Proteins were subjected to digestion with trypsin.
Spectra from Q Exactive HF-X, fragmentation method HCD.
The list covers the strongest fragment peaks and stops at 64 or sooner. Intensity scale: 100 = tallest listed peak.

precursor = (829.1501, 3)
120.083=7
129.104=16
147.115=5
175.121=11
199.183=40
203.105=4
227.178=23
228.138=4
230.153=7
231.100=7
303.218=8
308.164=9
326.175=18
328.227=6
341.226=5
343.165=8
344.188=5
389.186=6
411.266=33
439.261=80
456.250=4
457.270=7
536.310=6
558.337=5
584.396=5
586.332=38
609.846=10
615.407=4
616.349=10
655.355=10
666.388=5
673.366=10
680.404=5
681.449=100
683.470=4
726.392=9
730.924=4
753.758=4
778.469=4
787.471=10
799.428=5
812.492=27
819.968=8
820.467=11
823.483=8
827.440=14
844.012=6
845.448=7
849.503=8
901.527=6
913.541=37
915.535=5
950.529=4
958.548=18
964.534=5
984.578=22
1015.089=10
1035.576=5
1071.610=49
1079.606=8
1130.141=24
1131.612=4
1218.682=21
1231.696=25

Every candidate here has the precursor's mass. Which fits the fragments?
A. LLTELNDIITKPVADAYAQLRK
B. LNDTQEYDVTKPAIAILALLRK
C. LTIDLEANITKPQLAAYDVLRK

A - LLTELNDIITKPVADAYAQLRK.

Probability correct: 99%
Peak labels: 129.104 -> y(1)-H2O, 147.115 -> y(1), 199.183 -> a(2), 227.178 -> b(2), 303.218 -> y(2), 326.175 -> LTE-H2O internal, 328.227 -> b(3), 343.165 -> LND internal, 344.188 -> LTE internal, 439.261 -> b(4)-H2O, 456.250 -> LNDI internal, 457.270 -> b(4), 615.407 -> y(5), 616.349 -> y(11)++, 666.388 -> b(6)-H2O, 680.404 -> y(12)++, 730.924 -> y(13)++, 753.758 -> y(20)+++, 778.469 -> y(6), 787.471 -> y(14)++, 799.428 -> b(7), 823.483 -> p-NH3+++, 844.012 -> y(15)++, 849.503 -> y(7), 901.527 -> y(16)++, 958.548 -> y(17)++, 964.534 -> y(8), 1015.089 -> y(18)++, 1035.576 -> y(9), 1079.606 -> y(19)++, 1130.141 -> y(20)++, 1231.696 -> y(11)